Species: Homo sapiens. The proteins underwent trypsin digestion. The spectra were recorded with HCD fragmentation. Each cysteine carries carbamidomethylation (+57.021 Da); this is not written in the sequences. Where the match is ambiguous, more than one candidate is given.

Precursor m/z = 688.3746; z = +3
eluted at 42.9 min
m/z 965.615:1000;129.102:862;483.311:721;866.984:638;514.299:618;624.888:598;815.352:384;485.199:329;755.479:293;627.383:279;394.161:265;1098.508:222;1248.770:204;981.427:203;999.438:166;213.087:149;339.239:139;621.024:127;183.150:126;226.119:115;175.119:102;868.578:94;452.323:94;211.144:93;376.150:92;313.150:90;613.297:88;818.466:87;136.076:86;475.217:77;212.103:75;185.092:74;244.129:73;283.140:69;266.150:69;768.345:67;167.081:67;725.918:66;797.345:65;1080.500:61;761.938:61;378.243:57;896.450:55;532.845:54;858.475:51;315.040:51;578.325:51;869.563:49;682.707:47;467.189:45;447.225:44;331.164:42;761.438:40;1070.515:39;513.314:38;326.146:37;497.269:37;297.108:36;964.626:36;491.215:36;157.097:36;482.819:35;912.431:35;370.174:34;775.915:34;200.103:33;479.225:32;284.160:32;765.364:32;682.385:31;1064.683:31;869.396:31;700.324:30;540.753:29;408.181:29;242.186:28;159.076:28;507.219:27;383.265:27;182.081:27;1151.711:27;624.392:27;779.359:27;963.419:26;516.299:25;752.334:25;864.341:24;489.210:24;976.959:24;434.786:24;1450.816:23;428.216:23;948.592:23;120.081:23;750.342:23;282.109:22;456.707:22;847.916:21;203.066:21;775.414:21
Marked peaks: 175.119 y_1 | 514.299 y_4 | 627.383 y_5 | 755.479 y_6 | 378.243 y_6++ | 434.786 y_7++ | 965.615 y_8 | 483.311 y_8++ | 1064.683 y_9 | 532.845 y_9++ | 1151.711 y_10 | 1248.770 y_11 | 624.888 y_11++ | 1450.816 y_13 | 725.918 y_13++ | 761.438 y_14++ | 866.984 y_16++ | 578.325 y_16+++ | 621.024 y_17+++ | 203.066 b_2 | 331.164 b_3 | 428.216 b_4 | 613.297 b_6 | 700.324 b_7 | 815.352 b_8 | 408.181 b_8++ | 456.707 b_9++ | 999.438 b_10 | 1098.508 b_11 | 775.414 b_15++ | 497.269 y_4-NH3 | 948.592 y_8-NH3 | 858.475 y_16-NH3++ | 313.150 b_3-H2O | 797.345 b_8-H2O | 981.427 b_10-H2O | 491.215 b_10-H2O++ | 1080.500 b_11-H2O | 540.753 b_11-H2O++ | 1070.515 a_11 | 682.707 precursor-NH3+++ | 157.097 int PS-CO | 159.076 int AS | 167.081 int PS-H2O | 183.150 int PL-CO | 185.092 int PS | 211.144 int PL | 212.103 int PN | 213.087 int DP | 242.186 int LK | 244.129 int DK | 266.150 int PSV-H2O | 283.140 int PNA | 284.160 int PSV | 339.239 int PLK | 370.174 int PNAS | 452.323 int PLKI | 485.199 int PNASD | 761.938 y_14++ 13C | 775.915 b_15++ 13C
Top hit: SDKPNASDPSVPLKIPLQ[+0.9840]R
ID confidence: 99%
Other contenders: none
Mods: deamidation on Q18 | Elemental formula: C90H151N25O30 | Mass error: -1.9 ppm | Explained intensity: 75% | Bonds covered: 15 of 18 | Precursor neutral mass: 2062.102 Da | Stretches of unproven order: S1-D2, P16-Q18